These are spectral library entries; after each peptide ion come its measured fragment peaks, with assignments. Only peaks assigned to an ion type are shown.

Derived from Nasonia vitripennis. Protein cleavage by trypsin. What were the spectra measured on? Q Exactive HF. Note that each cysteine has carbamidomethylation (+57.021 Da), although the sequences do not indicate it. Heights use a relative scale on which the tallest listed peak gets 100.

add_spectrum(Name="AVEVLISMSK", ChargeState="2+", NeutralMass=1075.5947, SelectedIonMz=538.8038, mass=[86.097, 143.118, 171.112, 452.216, 906.494, 678.386, 129.102, 565.299, 300.154, 777.451, 201.123, 234.145, 229.118, 84.081, 147.113, 102.055, 183.113, 342.200, 365.183, 199.181, 104.053, 130.086, 888.481, 399.224, 84.045, 227.175, 314.205, 173.128], intensity=[100, 81, 45, 26, 24, 19, 19, 18, 18, 15, 11, 10, 9, 8, 7, 7, 7, 7, 6, 6, 5, 5, 4, 4, 4, 4, 3, 3], assignment=["immonium L/I", "a2", "b2", "y4", "y8", "y6", "y1-H2O", "y5", "b3", "y7", "int IS", "y2", "int VE", "immonium K-NH3", "y1", "immonium E", "int IS-H2O", "int EVL", "y3", "int LI-CO", "immonium M", "y1-NH3", "y8-H2O", "b4", "immonium E-H2O", "int LI", "int LIS", "int IS-CO"])
Probability correct: 99%

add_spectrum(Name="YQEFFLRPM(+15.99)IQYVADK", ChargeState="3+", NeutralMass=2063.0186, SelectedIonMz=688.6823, mass=[886.954, 292.128, 147.112, 854.952, 333.175, 822.437, 748.895, 262.139, 790.437, 942.975, 275.102, 675.366, 595.312, 942.479, 421.173, 618.828, 432.247], intensity=[100, 85, 70, 63, 55, 54, 39, 38, 37, 34, 34, 26, 24, 24, 21, 21, 17], assignment=["y14 2+", "b2", "y1", "y14-CH4SO 2+", "y3", "y13 2+", "y12 2+", "y2", "y13-CH4SO 2+", "y15-NH3 2+ 13C", "b2-NH3", "y11 2+", "y5", "y15-NH3 2+", "b3", "y10 2+", "y4"])
Probability correct: 99%

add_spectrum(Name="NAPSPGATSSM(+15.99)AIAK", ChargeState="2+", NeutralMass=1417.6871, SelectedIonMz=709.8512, mass=[525.267, 1049.527, 617.305, 158.093, 129.102, 185.092, 1233.603, 985.528, 157.097, 952.475, 824.415, 450.196, 1136.569, 218.149, 186.087, 283.137, 568.781, 147.112, 226.118], intensity=[100, 50, 31, 25, 25, 24, 21, 20, 11, 10, 10, 8, 7, 7, 7, 7, 7, 6, 6], assignment=["y11 2+", "y11", "y13 2+", "a2", "y1-H2O", "int PS", "y13", "y11-CH4SO", "int PS-CO", "y10", "y8", "b5-NH3", "y12", "y2", "b2", "b3", "y12 2+", "y1", "int PGA"])
Probability correct: 99%